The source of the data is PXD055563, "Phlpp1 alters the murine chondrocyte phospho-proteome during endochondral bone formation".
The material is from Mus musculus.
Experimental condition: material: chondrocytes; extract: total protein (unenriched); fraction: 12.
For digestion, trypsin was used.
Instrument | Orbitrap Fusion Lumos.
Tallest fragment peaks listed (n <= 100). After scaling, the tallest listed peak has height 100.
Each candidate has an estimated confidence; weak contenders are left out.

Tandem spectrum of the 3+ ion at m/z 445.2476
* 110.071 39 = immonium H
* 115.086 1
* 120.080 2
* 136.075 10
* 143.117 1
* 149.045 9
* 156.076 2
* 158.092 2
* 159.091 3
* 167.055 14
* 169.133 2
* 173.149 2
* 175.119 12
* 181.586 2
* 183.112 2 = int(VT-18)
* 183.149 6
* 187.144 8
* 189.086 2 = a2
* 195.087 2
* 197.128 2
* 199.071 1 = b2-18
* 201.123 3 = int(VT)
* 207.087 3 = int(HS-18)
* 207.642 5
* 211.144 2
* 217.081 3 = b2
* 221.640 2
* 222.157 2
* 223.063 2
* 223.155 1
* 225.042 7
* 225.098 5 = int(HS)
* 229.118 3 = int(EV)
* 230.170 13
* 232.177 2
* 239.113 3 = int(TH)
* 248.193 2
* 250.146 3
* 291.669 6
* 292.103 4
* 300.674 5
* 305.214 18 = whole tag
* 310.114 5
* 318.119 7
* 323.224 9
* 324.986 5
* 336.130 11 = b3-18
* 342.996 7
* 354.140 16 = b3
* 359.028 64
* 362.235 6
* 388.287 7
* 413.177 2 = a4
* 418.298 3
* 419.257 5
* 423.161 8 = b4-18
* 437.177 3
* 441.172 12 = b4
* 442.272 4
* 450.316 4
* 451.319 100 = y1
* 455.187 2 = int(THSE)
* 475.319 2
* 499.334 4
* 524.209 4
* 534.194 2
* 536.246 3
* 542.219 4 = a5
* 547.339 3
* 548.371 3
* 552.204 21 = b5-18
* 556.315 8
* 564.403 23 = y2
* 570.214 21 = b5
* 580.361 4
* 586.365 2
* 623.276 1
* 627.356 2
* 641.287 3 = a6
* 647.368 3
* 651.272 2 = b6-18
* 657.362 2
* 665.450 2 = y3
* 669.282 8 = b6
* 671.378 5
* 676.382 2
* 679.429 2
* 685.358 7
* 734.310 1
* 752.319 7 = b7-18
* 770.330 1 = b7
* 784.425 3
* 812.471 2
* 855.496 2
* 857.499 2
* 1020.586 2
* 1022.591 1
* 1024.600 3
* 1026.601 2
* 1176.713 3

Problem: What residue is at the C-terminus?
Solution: Lysine (K).

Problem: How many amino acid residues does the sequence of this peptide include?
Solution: The peptide has 9 residues.

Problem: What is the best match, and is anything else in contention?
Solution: DTHSEVTLK[TMTpro]
Confidence: near certain, 99%

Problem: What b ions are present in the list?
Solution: b2, b3, b4, b5, b6 and b7.